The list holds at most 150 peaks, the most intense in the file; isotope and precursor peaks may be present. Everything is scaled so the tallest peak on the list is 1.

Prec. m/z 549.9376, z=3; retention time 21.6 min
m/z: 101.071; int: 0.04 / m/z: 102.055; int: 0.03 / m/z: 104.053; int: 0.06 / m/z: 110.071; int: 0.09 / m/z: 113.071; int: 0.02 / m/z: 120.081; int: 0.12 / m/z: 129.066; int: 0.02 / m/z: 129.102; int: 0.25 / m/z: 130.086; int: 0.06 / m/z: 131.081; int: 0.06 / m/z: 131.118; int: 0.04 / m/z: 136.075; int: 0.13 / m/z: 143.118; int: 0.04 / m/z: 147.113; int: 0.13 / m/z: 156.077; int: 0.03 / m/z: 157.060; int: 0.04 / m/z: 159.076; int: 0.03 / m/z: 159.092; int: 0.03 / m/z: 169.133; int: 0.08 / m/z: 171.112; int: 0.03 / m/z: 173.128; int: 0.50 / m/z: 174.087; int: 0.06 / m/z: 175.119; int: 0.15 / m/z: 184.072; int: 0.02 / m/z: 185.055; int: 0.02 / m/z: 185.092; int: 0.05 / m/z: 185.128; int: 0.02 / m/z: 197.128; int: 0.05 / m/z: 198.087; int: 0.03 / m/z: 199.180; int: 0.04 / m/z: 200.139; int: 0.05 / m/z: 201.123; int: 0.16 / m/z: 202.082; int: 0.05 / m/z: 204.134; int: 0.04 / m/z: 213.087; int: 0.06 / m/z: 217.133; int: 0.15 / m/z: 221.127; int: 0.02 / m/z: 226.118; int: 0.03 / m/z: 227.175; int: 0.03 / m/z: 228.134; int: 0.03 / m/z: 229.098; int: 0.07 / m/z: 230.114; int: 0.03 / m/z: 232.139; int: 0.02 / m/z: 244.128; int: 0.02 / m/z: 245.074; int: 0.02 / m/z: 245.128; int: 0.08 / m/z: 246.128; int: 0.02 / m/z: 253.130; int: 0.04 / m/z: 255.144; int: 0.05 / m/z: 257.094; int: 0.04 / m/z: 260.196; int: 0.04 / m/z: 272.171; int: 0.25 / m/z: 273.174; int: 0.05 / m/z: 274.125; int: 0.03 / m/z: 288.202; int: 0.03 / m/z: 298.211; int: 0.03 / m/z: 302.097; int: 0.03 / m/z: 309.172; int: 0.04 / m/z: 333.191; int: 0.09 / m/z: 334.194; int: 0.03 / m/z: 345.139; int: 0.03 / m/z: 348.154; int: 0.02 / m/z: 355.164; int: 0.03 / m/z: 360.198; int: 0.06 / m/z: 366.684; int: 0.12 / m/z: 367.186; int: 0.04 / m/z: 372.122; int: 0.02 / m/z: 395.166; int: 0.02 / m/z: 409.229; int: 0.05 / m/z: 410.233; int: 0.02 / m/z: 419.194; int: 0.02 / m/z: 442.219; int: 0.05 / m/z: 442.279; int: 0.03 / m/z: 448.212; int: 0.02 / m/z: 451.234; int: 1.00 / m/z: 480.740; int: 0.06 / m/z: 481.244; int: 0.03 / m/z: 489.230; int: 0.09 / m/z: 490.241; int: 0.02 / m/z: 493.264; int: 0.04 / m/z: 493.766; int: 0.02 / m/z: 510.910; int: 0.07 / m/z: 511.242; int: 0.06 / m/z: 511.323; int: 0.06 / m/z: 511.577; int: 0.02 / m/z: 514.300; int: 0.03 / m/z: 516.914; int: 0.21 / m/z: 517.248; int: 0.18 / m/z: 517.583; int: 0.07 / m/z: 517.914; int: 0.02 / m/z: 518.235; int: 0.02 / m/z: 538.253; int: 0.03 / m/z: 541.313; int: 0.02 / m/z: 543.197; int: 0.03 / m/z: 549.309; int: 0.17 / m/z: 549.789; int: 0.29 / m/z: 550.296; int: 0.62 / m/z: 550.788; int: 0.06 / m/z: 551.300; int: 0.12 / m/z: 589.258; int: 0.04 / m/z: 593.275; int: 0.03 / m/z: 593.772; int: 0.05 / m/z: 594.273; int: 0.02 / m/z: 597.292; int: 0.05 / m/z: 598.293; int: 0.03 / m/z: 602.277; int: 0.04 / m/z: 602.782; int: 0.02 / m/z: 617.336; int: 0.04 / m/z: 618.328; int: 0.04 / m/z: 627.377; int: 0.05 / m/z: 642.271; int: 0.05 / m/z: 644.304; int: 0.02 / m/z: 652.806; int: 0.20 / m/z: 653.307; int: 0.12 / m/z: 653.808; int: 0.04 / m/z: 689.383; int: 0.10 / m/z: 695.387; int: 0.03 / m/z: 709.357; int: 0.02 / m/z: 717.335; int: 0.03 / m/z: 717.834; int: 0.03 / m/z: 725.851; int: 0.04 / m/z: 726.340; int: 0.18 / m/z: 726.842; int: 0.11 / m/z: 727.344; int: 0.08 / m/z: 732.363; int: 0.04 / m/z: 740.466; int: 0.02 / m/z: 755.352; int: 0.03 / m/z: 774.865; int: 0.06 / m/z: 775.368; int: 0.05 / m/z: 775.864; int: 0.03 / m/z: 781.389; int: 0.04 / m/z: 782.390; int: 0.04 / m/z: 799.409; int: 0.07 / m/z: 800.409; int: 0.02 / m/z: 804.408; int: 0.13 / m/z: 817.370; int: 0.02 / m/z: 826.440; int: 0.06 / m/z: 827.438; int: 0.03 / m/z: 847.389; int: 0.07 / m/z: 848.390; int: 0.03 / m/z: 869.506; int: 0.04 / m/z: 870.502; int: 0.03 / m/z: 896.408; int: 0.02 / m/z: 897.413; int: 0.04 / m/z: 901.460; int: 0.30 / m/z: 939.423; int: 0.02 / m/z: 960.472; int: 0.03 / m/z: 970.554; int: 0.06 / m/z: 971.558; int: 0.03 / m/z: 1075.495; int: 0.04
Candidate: VPFTQDIDDKEANR (high, 99%)
Modified residues: none | Formula: C70H110N20O26 | Backbone bonds with an ion: 11 of 13 | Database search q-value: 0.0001 | Neutral mass: 1646.791 Da
Ion assignments:
ion	m/z
immonium Q	101.071
immonium E	102.055
immonium F	120.081
a2	169.133
y1	175.119
b2	197.128
y5²⁺	309.172
int TQD	345.139
y3	360.198
y6²⁺	366.684
y6²⁺ 13C	367.186
y8²⁺	480.740
y8²⁺ 13C	481.244
y13³⁺	516.914
y13³⁺ 13C	517.248
y13³⁺ 13C2	517.583
y13³⁺ 13C3	517.914
y9²⁺	538.253
int PFTQD	589.258
y10-H2O²⁺	593.275
y10-NH3²⁺	593.772
y10-NH3²⁺ 13C	594.273
y10²⁺	602.277
y10²⁺ 13C	602.782
y5	617.336
y11²⁺	652.806
y11²⁺ 13C	653.307
y11²⁺ 13C2	653.808
y12-H2O²⁺	717.335
y12-H2O²⁺ 13C	717.834
y12²⁺	726.340
y12²⁺ 13C	726.842
y12²⁺ 13C2	727.344
y6	732.363
y13²⁺	774.865
y13²⁺ 13C	775.368
y13²⁺ 13C2	775.864
y7	847.389
y7 13C	848.390
y8	960.472
y9	1075.495

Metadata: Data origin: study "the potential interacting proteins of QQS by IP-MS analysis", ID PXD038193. Taxon: Arabidopsis thaliana. Sample conditions: material: anthers; time: flower stage 12-15; genotype: QQS overexpression (35S:QQS-Flag); extract: anti-FLAG immunoprecipitation. Protein cleavage by trypsin. Spectra from LTQ, fragmentation method HCD.